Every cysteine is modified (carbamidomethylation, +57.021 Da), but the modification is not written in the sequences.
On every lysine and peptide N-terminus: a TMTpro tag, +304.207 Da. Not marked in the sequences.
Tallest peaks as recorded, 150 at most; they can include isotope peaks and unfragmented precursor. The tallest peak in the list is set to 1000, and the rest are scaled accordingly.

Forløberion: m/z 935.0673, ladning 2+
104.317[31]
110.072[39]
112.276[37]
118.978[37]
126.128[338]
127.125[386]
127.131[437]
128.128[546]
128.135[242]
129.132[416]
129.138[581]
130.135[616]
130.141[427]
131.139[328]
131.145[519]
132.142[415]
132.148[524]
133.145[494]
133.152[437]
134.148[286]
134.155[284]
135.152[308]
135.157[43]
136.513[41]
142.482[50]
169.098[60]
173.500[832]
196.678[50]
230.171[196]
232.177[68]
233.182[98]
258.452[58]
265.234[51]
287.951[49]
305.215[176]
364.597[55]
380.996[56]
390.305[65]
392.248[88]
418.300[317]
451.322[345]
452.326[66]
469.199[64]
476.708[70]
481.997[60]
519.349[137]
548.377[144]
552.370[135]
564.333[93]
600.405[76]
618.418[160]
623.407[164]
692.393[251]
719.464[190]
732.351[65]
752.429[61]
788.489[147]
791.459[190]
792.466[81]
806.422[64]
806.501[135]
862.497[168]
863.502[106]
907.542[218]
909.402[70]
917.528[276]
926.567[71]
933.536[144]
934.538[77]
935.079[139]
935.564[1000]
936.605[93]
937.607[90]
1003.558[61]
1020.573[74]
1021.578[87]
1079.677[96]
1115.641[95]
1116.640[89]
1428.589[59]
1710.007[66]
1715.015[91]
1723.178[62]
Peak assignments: 451.322 [y1], 552.370 [y2], 623.407 [y3], 392.248 [b1], 564.333 [b3], 692.393 [b4], 791.459 [b5], 862.497 [b6], 1020.573 [b8], 719.464 [y4-NH3], 1115.641 [b9-H2O], 926.567 [prec-NH3++], 935.079 [prec++], 305.215 [intact tag], 126.128 [reporter], 127.125 [reporter], 127.131 [reporter], 128.128 [reporter], 128.135 [reporter], 129.132 [reporter], 129.138 [reporter], 130.135 [reporter], 130.141 [reporter], 131.139 [reporter], 131.145 [reporter], 132.142 [reporter], 132.148 [reporter], 133.145 [reporter], 133.152 [reporter], 134.148 [reporter], 134.155 [reporter], 135.152 [reporter], 135.157 [reporter], 452.326 [y1 M+1], 792.466 [b5 M+1], 863.502 [b6 M+1], 1021.578 [b8 M+1], 1116.640 [b9-H2O M+1]
Possible sequences: {"STAQVAASLLATK": "confident, 99%"}
Modified residues: only the fixed ones; Molecular formula: C70[13C]14H147N17[15N]4O25; Mass error: -1.5 ppm; Share of listed intensity explained: 64%; Bond coverage: 9 of 12; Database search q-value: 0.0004; From protein: CDKN2A-interacting protein (Cdkn2aip, Q8BI72); Position in protein: 355-367; Order not fixed by the main ion series: T2-A3, A7-S8

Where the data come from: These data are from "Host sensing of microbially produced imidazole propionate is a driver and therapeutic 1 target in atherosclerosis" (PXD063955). organism=Mus musculus. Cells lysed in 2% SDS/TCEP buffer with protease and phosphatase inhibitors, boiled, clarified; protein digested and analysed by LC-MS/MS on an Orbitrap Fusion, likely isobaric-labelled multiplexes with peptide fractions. The proteins had been digested by trypsin. MS instrument: Orbitrap Fusion | fragmentation: HCD.